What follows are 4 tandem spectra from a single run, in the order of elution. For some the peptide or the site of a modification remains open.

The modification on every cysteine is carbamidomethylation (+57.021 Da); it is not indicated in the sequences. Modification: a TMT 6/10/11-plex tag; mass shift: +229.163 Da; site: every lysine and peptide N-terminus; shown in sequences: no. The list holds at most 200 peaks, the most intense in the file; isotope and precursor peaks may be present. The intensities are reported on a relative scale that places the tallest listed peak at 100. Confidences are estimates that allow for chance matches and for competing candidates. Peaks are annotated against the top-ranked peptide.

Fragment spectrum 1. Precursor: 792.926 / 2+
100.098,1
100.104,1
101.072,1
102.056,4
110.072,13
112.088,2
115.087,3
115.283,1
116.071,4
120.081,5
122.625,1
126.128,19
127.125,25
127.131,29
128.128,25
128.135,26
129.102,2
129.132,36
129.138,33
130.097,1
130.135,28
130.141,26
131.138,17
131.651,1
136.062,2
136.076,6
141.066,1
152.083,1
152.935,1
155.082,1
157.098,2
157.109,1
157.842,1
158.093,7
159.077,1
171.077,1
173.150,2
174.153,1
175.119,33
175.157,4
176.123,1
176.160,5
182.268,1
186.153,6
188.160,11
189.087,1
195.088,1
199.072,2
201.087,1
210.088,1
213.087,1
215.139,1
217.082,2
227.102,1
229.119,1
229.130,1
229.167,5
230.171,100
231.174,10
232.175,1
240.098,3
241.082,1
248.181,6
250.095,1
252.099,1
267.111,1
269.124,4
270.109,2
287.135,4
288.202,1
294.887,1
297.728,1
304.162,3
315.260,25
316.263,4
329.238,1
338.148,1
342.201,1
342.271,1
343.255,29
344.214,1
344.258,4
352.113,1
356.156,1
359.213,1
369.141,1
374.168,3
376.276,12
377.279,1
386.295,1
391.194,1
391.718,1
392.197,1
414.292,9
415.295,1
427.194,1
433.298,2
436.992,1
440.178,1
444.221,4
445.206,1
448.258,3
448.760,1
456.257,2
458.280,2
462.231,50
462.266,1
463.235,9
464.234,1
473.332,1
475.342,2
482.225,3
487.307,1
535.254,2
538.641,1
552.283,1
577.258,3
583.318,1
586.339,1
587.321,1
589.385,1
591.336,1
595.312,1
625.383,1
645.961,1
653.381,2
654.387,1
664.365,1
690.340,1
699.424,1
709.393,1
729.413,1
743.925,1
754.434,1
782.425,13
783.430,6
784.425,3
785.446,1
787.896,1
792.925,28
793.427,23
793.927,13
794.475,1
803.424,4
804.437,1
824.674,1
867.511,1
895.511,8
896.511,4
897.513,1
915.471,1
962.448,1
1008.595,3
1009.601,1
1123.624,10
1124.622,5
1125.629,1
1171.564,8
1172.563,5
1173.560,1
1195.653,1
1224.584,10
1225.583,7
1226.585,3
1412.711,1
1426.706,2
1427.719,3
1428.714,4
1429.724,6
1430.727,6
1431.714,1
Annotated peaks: 175.119 [y(1)]; 304.162 [y(2)]; 391.194 [y(3)]; 462.231 [y(4)]; 577.258 [y(5)]; 690.340 [y(6)]; 803.424 [y(7)]; 1171.564 [y(10)]; 343.255 [b(1)]; 414.292 [b(2)]; 653.381 [b(4)]; 782.425 [b(5)]; 895.511 [b(6)]; 1008.595 [b(7)]; 1123.624 [b(8)]; 157.109 [y(1)-H2O]; 158.093 [y(1)-NH3]; 287.135 [y(2)-NH3]; 374.168 [y(3)-NH3]; 444.221 [y(4)-H2O]; 445.206 [y(4)-NH3]; 1224.584 [y(11)-H2O]; 315.260 [a(1)]; 386.295 [a(2)]; 754.434 [a(5)]; 867.511 [a(6)]; 792.925 [prec 2+]; 141.066 [internal AS-H2O]; 159.077 [internal AS]; 189.087 [internal SE-CO]; 199.072 [internal SE-H2O]; 217.082 [internal SE]; 229.119 [internal LD]; 240.098 [internal E[Dehydrated]Q]; 342.201 [internal LLD]; 369.141 [internal E[Dehydrated]QE]; 440.178 [internal AE[Dehydrated]QE]; 482.225 [internal E[Dehydrated]QEL]; 101.072 [Imm-Q]; 102.056 [Imm-E]; 112.088 [Imm-R-NH3]; 230.171 [cleaved tag]; 126.128 [tag reporter]; 127.125 [tag reporter]; 127.131 [tag reporter]; 128.128 [tag reporter]; 128.135 [tag reporter]; 129.132 [tag reporter]; 129.138 [tag reporter]; 130.135 [tag reporter]; 130.141 [tag reporter]; 131.138 [tag reporter]; 176.123 [y(1) isotope]; 231.174 [cleaved tag isotope]; 232.175 [cleaved tag 2nd isotope]; 316.263 [a(1) isotope]; 344.258 [b(1) isotope]; 415.295 [b(2) isotope]; 463.235 [y(4) isotope]; 464.234 [y(4) 2nd isotope]; 654.387 [b(4) isotope]; 783.430 [b(5) isotope]; 793.427 [prec 2+ isotope]; 793.927 [prec 2+ 2nd isotope]; 896.511 [b(6) isotope]; 897.513 [b(6) 2nd isotope]; 1009.601 [b(7) isotope]; 1124.622 [b(8) isotope]; 1125.629 [b(8) 2nd isotope]; 1172.563 [y(10) isotope]; 1173.560 [y(10) 2nd isotope]; 1225.583 [y(11)-H2O isotope]; 1226.585 [y(11)-H2O 2nd isotope]
Best candidate: IAE[Dehydrated]QELLDASER
Est. probability: 80%
Other candidates: IAEQE[Dehydrated]LLDASER - 5%

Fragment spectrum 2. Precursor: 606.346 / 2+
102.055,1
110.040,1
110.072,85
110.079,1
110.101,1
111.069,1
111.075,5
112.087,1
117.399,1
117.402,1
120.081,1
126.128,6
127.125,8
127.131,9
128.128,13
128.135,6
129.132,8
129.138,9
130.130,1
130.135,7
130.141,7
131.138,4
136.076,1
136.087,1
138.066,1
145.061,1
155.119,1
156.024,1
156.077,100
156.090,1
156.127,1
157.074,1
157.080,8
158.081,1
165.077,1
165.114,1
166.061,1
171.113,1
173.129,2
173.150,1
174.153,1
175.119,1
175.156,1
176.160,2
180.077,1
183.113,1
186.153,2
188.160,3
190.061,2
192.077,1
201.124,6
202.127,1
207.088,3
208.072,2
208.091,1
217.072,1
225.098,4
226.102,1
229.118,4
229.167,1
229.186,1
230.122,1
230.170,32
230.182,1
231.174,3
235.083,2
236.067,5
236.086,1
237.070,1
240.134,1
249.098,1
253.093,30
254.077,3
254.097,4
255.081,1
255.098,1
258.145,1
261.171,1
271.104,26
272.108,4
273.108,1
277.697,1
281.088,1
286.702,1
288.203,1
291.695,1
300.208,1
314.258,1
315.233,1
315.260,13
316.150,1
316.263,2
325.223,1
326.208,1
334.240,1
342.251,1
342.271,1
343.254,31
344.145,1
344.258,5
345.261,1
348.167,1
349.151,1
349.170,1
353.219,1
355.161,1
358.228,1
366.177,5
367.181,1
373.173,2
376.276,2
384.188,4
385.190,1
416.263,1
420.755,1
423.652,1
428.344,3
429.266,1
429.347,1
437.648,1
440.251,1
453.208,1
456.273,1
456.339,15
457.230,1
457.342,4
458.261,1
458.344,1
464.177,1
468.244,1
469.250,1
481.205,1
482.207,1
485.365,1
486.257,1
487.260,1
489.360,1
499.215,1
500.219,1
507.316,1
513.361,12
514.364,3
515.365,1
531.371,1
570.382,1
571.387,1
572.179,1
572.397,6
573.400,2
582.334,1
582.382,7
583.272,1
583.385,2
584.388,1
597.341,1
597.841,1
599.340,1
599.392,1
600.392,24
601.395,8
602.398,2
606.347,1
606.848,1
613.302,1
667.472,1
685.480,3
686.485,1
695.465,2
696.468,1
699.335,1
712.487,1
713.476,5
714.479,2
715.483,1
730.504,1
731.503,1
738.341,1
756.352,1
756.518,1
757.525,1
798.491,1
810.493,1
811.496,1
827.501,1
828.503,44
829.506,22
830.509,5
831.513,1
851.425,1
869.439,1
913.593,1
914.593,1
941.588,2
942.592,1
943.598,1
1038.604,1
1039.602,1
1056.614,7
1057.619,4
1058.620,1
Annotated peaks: 156.077 [y(1)]; 271.104 [y(2)]; 384.188 [y(3)]; 499.215 [y(4)]; 699.335 [y(6)]; 756.352 [y(7)]; 869.439 [y(8)]; 343.254 [b(1)]; 456.339 [b(2)]; 513.361 [b(3)]; 600.392 [b(4)]; 713.476 [b(5)]; 828.503 [b(6)]; 941.588 [b(7)]; 1056.614 [b(8)]; 138.066 [y(1)-H2O]; 253.093 [y(2)-H2O]; 366.177 [y(3)-H2O]; 481.205 [y(4)-H2O]; 738.341 [y(7)-H2O]; 851.425 [y(8)-H2O]; 582.382 [b(4)-H2O]; 695.465 [b(5)-H2O]; 810.493 [b(6)-H2O]; 1038.604 [b(8)-H2O]; 315.260 [a(1)]; 428.344 [a(2)]; 485.365 [a(3)]; 572.397 [a(4)]; 685.480 [a(5)]; 913.593 [a(7)]; 597.341 [prec-H2O 2+]; 606.347 [prec 2+]; 145.061 [internal GS]; 171.113 [internal LG]; 173.129 [internal SI-CO]; 183.113 [internal SI-H2O]; 201.124 [internal SI]; 229.118 [internal ID]; 240.134 [internal LGS-H2O]; 258.145 [internal LGS]; 316.150 [internal SID]; 344.145 [internal DID]; 373.173 [internal GSID]; 457.230 [internal IDID]; 110.072 [Imm-H]; 230.170 [cleaved tag]; 126.128 [tag reporter]; 127.125 [tag reporter]; 127.131 [tag reporter]; 128.128 [tag reporter]; 128.135 [tag reporter]; 129.132 [tag reporter]; 129.138 [tag reporter]; 130.130 [tag reporter]; 130.135 [tag reporter]; 130.141 [tag reporter]; 131.138 [tag reporter]; 202.127 [internal SI isotope]; 230.122 [internal ID isotope]; 231.174 [cleaved tag isotope]; 254.097 [y(2)-H2O isotope]; 255.098 [y(2)-H2O 2nd isotope]; 272.108 [y(2) isotope]; 273.108 [y(2) 2nd isotope]; 316.263 [a(1) isotope]; 344.258 [b(1) isotope]; 345.261 [b(1) 2nd isotope]; 367.181 [y(3)-H2O isotope]; 385.190 [y(3) isotope]; 429.347 [a(2) isotope]; 457.342 [b(2) isotope]; 458.344 [b(2) 2nd isotope]; 482.207 [y(4)-H2O isotope]; 500.219 [y(4) isotope]; 514.364 [b(3) isotope]; 515.365 [b(3) 2nd isotope]; 573.400 [a(4) isotope]; 583.385 [b(4)-H2O isotope]; 584.388 [b(4)-H2O 2nd isotope]; 597.841 [prec-H2O 2+ isotope]; 601.395 [b(4) isotope]; 602.398 [b(4) 2nd isotope]; 606.848 [prec 2+ isotope]; 686.485 [a(5) isotope]; 696.468 [b(5)-H2O isotope]; 714.479 [b(5) isotope]; 715.483 [b(5) 2nd isotope]; 811.496 [b(6)-H2O isotope]; 829.506 [b(6) isotope]; 830.509 [b(6) 2nd isotope]; 831.513 [b(6) 3rd isotope]; 914.593 [a(7) isotope]; 942.592 [b(7) isotope]; 943.598 [b(7) 2nd isotope]; 1039.602 [b(8)-H2O isotope]; 1057.619 [b(8) isotope]; 1058.620 [b(8) 2nd isotope]
Best candidate: LLGSIDIDH
Est. probability: 50%
Other candidates: LLGSLDIDH - 50%

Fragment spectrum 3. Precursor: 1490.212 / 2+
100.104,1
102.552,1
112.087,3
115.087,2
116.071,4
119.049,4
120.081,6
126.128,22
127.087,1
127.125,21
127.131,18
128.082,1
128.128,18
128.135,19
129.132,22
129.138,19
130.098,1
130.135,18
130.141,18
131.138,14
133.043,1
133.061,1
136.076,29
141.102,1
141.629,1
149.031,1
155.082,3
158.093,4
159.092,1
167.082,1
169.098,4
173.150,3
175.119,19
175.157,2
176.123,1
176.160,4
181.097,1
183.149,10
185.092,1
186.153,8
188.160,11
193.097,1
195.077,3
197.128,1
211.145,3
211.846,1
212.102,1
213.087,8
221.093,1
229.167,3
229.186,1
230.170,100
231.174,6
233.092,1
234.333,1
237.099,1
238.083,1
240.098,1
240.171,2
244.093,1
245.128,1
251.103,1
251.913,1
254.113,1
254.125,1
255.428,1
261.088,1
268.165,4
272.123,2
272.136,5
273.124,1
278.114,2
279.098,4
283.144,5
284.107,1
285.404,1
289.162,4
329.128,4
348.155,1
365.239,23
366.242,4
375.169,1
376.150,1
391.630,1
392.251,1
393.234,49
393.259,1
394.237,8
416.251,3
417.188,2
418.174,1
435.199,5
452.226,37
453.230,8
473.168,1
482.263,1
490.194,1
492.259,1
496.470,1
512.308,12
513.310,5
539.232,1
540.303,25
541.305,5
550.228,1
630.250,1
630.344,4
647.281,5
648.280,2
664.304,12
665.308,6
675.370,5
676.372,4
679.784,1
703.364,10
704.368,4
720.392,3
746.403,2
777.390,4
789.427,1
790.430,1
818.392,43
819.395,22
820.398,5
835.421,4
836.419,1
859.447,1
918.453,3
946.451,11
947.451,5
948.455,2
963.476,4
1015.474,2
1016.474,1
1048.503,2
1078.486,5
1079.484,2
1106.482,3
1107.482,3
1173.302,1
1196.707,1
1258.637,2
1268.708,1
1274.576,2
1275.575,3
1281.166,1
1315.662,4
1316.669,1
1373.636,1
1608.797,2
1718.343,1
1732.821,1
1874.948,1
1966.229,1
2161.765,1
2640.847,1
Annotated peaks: 175.119 [y(1)]; 289.162 [y(2)]; 452.226 [y(3)]; 664.304 [y(5)]; 777.390 [y(6)]; 1048.503 [y(8)]; 1258.637 [y(10)]; 1315.662 [y(11)]; 393.234 [b(1)]; 540.303 [b(2)]; 703.364 [b(3)]; 818.392 [b(4)]; 946.451 [b(5)]; 1106.482 [b(6)]; 1274.576 [b(8)]; 1373.636 [b(9)]; 158.093 [y(1)-NH3]; 272.136 [y(2)-NH3]; 435.199 [y(3)-NH3]; 550.228 [y(4)-NH3]; 647.281 [y(5)-NH3]; 365.239 [a(1)]; 512.308 [a(2)]; 675.370 [a(3)]; 918.453 [a(5)]; 1078.486 [a(6)]; 127.087 [internal GP-CO]; 141.102 [internal PA-CO]; 155.082 [internal GP]; 169.098 [internal PA]; 183.149 [internal PI-CO]; 185.092 [internal PD-CO]; 193.097 [internal GY-CO]; 211.145 [internal PI]; 213.087 [internal PD]; 221.093 [internal GY]; 244.093 [internal DQ]; 251.103 [internal YD-CO]; 254.113 [internal E[Methyl]Q-H2O]; 268.165 [internal PAV]; 272.123 [internal E[Methyl]Q]; 278.114 [internal YN]; 279.098 [internal YD]; 329.128 [internal CPA]; 375.169 [internal GYGP]; 376.150 [internal PDY]; 482.263 [internal PIE[Methyl]Q]; 490.194 [internal PDYN]; 112.087 [Imm-R-NH3]; 120.081 [Imm-F]; 133.043 [Imm-C(cam)]; 136.076 [Imm-Y]; 230.170 [cleaved tag]; 126.128 [tag reporter]; 127.125 [tag reporter]; 127.131 [tag reporter]; 128.128 [tag reporter]; 128.135 [tag reporter]; 129.132 [tag reporter]; 129.138 [tag reporter]; 130.135 [tag reporter]; 130.141 [tag reporter]; 131.138 [tag reporter]; 176.123 [y(1) isotope]; 231.174 [cleaved tag isotope]; 366.242 [a(1) isotope]; 394.237 [b(1) isotope]; 453.230 [y(3) isotope]; 513.310 [a(2) isotope]; 541.305 [b(2) isotope]; 648.280 [y(5)-NH3 isotope]; 665.308 [y(5) isotope]; 676.372 [a(3) isotope]; 704.368 [b(3) isotope]; 819.395 [b(4) isotope]; 820.398 [b(4) 2nd isotope]; 947.451 [b(5) isotope]; 948.455 [b(5) 2nd isotope]; 1079.484 [a(6) isotope]; 1107.482 [b(6) isotope]; 1316.669 [y(11) isotope]
Best candidate: YFYDQCPAVAGYGPIE[Methyl]QLPDYNR
Est. probability: 85%
Other candidates: none in contention
Protein match: Cytochrome b-c1 complex subunit 1, mitochondrial (Uqcrc1, Q9CZ13) | Taxon: Mus musculus

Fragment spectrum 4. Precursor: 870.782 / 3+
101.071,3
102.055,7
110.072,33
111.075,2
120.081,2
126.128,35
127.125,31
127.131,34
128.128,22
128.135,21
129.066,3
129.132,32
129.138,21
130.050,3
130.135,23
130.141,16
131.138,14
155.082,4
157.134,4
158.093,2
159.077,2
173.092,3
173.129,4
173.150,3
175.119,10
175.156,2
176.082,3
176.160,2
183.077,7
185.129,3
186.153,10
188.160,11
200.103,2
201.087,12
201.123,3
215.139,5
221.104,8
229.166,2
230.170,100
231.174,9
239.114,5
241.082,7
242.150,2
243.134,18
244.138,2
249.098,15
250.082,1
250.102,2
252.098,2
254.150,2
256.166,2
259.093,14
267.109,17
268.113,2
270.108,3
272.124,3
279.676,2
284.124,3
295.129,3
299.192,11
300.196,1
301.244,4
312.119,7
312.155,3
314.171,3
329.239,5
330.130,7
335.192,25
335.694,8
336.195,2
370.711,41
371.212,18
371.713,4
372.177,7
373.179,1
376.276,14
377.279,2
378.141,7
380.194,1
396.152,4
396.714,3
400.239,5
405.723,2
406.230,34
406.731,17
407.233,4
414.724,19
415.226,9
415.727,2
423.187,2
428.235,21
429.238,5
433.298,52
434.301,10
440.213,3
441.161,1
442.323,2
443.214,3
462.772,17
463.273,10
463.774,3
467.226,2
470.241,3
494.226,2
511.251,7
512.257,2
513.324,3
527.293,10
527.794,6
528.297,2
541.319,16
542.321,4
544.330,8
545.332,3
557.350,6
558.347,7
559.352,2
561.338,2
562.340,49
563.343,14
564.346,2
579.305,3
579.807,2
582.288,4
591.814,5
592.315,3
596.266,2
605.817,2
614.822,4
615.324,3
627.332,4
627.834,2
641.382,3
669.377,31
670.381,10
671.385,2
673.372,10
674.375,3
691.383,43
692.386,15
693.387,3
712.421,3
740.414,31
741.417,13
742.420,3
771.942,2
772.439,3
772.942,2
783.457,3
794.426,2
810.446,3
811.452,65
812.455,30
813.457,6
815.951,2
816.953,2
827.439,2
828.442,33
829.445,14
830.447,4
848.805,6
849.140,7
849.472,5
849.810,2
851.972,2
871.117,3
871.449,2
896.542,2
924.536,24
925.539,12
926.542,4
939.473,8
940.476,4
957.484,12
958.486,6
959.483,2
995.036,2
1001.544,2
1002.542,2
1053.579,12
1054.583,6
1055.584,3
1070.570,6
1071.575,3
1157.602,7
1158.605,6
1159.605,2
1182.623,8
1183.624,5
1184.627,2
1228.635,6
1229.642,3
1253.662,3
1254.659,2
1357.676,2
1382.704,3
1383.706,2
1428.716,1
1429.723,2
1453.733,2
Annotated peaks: 376.276 [y(1)]; 433.298 [y(2)]; 562.340 [y(3)]; 691.383 [y(4)]; 828.442 [y(5)]; 414.724 [y(5) 2+]; 957.484 [y(6)]; 1070.570 [y(7)]; 1157.602 [y(8)]; 579.305 [y(8) 2+]; 1228.635 [y(9)]; 614.822 [y(9) 2+]; 1357.676 [y(10)]; 1428.716 [y(11)]; 299.192 [b(1)]; 428.235 [b(2)]; 541.319 [b(3)]; 669.377 [b(4)]; 740.414 [b(5)]; 811.452 [b(6)]; 924.536 [b(7)]; 1053.579 [b(8)]; 1182.623 [b(9)]; 1253.662 [b(10)]; 1382.704 [b(11)]; 1453.733 [b(12)]; 544.330 [y(3)-H2O]; 673.372 [y(4)-H2O]; 405.723 [y(5)-H2O 2+]; 939.473 [y(6)-H2O]; 470.241 [y(6)-H2O 2+]; 605.817 [y(9)-H2O 2+]; 794.426 [b(6)-NH3]; 400.239 [a(2)]; 513.324 [a(3)]; 641.382 [a(4)]; 712.421 [a(5)]; 783.457 [a(6)]; 896.542 [a(7)]; 157.134 [internal AL-CO]; 159.077 [internal AS]; 173.092 [internal EA-CO]; 173.129 [internal SL-CO]; 183.077 [internal EA-H2O]; 185.129 [internal AL]; 200.103 [internal QA]; 201.087 [internal EA]; 201.123 [internal SL]; 215.139 [internal EL-CO]; 239.114 [internal EH-CO]; 241.082 [internal EE-H2O]; 242.150 [internal LQ]; 243.134 [internal EL]; 249.098 [internal EH-H2O]; 256.166 [internal AAL]; 259.093 [internal EE]; 267.109 [internal EH]; 272.124 [internal AEA]; 312.119 [internal EEA-H2O]; 314.171 [internal ALE]; 330.130 [internal EEA]; 372.177 [internal LEE]; 378.141 [internal EHE-H2O]; 380.194 [internal LEH]; 396.152 [internal EHE]; 443.214 [internal ALEE]; 467.226 [internal SLEH]; 101.071 [Imm-Q]; 102.055 [Imm-E]; 110.072 [Imm-H]; 230.170 [cleaved tag]; 126.128 [tag reporter]; 127.125 [tag reporter]; 127.131 [tag reporter]; 128.128 [tag reporter]; 128.135 [tag reporter]; 129.132 [tag reporter]; 129.138 [tag reporter]; 130.135 [tag reporter]; 130.141 [tag reporter]; 131.138 [tag reporter]; 111.075 [Imm-H isotope]; 231.174 [cleaved tag isotope]; 244.138 [internal EL isotope]; 250.102 [internal EH-H2O isotope]; 268.113 [internal EH isotope]; 300.196 [b(1) isotope]; 373.179 [internal LEE isotope]; 377.279 [y(1) isotope]; 415.226 [y(5) 2+ isotope]; 415.727 [y(5) 2+ 2nd isotope]; 429.238 [b(2) isotope]; 434.301 [y(2) isotope]; 542.321 [b(3) isotope]; 545.332 [y(3)-H2O isotope]; 563.343 [y(3) isotope]; 564.346 [y(3) 2nd isotope]; 579.807 [y(8) 2+ isotope]; 615.324 [y(9) 2+ isotope]; 670.381 [b(4) isotope]; 671.385 [b(4) 2nd isotope]; 674.375 [y(4)-H2O isotope]; 692.386 [y(4) isotope]; 693.387 [y(4) 2nd isotope]; 741.417 [b(5) isotope]; 742.420 [b(5) 2nd isotope]; 812.455 [b(6) isotope]; 813.457 [b(6) 2nd isotope]; 829.445 [y(5) isotope]; 830.447 [y(5) 2nd isotope]; 925.539 [b(7) isotope]; 926.542 [b(7) 2nd isotope]; 940.476 [y(6)-H2O isotope]; 958.486 [y(6) isotope]; 959.483 [y(6) 2nd isotope]; 1054.583 [b(8) isotope]; 1055.584 [b(8) 2nd isotope]; 1071.575 [y(7) isotope]; 1158.605 [y(8) isotope]; 1159.605 [y(8) 2nd isotope]; 1183.624 [b(9) isotope]; 1184.627 [b(9) 2nd isotope]; 1229.642 [y(9) isotope]; 1254.659 [b(10) isotope]; 1383.706 [b(11) isotope]; 1429.723 [y(11) isotope]
Best candidate: S[Dehydrated]ELQAALEEAEASLEHEEGK
Est. probability: 80%
Other candidates: SE[Dehydrated]LQAALEEAEASLEHEEGK - 10%
Protein match: Myosin-1 (Myh1, Q5SX40) | Taxon: Mus musculus

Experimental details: The analysed material came from Mus musculus. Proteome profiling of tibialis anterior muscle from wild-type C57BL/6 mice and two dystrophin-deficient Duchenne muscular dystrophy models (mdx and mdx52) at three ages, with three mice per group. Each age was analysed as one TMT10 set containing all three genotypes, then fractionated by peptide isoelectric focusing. Experimental condition: strain: C57BL/6 background; material: tibialis anterior muscle; health: mixed: healthy and Duchenne muscular dystrophy models; multiplexed genotypes: wild type, mdx, mdx52 (3 mice each); fraction: IEF fraction 24. Cleavage enzyme: trypsin. The instrument was Q Exactive, and the fragmentation method was HCD.